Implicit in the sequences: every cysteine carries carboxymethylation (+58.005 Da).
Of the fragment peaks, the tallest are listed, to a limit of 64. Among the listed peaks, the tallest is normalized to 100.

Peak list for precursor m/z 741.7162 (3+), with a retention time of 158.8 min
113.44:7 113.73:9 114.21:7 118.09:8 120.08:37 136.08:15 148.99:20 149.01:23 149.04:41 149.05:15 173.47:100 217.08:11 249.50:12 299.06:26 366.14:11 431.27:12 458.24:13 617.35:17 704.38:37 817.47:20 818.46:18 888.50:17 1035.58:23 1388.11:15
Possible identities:
* TDTPIESFPTVFAISWGQVK [90%]
Chemical formula: C104H155N23O31
Calculated mass: 2222.1259 Da
Precursor error: +0.4 ppm
Explained intensity: 36%
Cleavages seen: 7 of 19
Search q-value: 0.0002
Organism: Homo sapiens
Order not fixed by the main ion series: T1-D2, T3-V11, G17-K20
What each peak is: 431.27 = y4, 617.35 = y5, 704.38 = y6, 817.47 = y7, 888.50 = y8, 1035.58 = y9, 217.08 = b2, 458.24 = internal AISW, 120.08 = immonium F

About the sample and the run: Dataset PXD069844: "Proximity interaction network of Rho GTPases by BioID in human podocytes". The sample was prepared from Homo sapiens. Recorded for this sample: material: immortalized podocytes, streptavidin pulldown; treatment: BioID bait Rac1; genotype: wild type. Digest: trypsin. The instrument was Orbitrap Fusion.